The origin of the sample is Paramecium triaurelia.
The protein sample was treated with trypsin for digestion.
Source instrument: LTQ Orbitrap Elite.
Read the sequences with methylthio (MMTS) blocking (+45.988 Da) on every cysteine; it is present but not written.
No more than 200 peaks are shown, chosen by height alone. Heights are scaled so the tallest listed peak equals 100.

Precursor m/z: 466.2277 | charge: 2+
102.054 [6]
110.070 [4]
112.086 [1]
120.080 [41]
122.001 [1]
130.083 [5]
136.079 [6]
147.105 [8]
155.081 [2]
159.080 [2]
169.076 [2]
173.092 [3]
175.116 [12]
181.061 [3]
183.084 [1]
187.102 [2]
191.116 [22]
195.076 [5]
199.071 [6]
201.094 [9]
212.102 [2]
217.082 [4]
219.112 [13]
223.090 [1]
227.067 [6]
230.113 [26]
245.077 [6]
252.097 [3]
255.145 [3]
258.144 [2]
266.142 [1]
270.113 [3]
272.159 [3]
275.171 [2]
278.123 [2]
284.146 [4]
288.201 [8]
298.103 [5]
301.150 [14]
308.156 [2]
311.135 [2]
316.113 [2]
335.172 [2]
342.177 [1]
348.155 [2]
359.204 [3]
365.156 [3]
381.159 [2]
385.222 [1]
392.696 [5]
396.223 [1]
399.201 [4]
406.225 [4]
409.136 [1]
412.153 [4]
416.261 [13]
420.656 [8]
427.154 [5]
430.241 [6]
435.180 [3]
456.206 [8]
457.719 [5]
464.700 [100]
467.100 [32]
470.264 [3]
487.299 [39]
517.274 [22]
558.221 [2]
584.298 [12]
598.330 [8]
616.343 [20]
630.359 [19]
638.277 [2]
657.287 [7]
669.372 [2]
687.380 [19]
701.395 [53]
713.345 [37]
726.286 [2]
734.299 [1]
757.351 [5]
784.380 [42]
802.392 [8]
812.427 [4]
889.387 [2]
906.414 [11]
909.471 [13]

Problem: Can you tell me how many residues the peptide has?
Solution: 8 amino acid residues.

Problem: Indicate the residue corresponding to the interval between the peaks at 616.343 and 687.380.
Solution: Here the gap is 71.037, a match for alanine (A) with its residue mass of 71.037.

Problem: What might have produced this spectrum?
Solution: EDAEAQIR
Probability correct: 0.99

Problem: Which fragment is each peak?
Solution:
a(1)	102.05
imm(R-NH3)	112.09
y(1)	175.12
a(2)	217.08
b(2)-H2O	227.07
b(2)	245.08
y(2)	288.20
b(3)-H2O	298.10
b(3)	316.11
y(7)-H2O²⁺	392.70
y(3)	416.26
b(4)-H2O	427.15
parent-NH3²⁺	457.72
y(4)-NH3	470.26
y(4)	487.30
y(5)-H2O	598.33
y(5)	616.34
y(6)-H2O	669.37
y(6)	687.38
b(7)	757.35
y(7)-H2O	784.38
y(7)	802.39

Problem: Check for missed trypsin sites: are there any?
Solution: Zero missed sites.